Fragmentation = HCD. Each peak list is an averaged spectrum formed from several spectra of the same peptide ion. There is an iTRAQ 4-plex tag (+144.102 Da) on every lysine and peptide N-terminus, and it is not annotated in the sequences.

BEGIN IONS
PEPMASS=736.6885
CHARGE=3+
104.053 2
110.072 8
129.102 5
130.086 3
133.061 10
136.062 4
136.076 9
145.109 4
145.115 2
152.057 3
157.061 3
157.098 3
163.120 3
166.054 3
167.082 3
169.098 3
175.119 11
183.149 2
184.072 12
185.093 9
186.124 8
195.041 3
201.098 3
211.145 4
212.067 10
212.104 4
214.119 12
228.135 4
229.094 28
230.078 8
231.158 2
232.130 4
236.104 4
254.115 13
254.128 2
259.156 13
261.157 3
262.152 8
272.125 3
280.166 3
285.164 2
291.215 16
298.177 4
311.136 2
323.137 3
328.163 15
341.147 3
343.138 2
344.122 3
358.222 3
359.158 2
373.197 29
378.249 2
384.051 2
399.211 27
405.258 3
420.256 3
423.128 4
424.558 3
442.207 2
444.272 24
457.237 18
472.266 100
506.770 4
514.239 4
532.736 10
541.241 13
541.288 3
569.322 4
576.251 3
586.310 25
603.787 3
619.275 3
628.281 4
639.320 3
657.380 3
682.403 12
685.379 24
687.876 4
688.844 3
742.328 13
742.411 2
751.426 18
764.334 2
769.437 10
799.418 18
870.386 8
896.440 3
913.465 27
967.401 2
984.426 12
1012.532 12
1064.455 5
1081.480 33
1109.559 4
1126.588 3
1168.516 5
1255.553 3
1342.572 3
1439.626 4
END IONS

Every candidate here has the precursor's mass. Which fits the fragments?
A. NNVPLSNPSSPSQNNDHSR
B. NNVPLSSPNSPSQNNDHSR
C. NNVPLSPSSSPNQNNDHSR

Choice C, NNVPLSPSSSPNQNNDHSR. The matched b and y ions number 14 for A, 15 for B and 20 for C.

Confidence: 99%
Fragment ions:
mz,ion
472.266,b3
1081.480,y9
373.197,b2
229.094,internal NN
399.211,y3
444.272,a3
751.426,b6-H2O
742.328,y6
259.156,b1
541.241,y9 2+
254.115,internal SPS-H2O
682.403,b5
214.119,internal NV
984.426,y8
175.119,y1
769.437,b6
532.736,y9-NH3 2+
185.093,internal SP
262.152,y2
230.078,internal ND
110.072,H immonium
186.124,internal NV-CO
870.386,y7
1064.455,y9-NH3
1168.516,y10
145.109,whole tag
298.177,internal PLS
514.239,y4
628.281,y5
569.322,b4
1439.626,y13
212.104,internal PN
211.145,internal PL
167.082,internal SP-H2O
272.125,internal SPS
619.275,y11-H2O 2+
201.098,internal NN-CO
280.166,internal PLS-H2O
576.251,y10-NH3 2+
344.122,internal NND
1342.572,y12
157.098,internal SP-CO
1255.553,y11
231.158,a1
359.158,internal SPSS
183.149,internal PL-CO
967.401,y8-NH3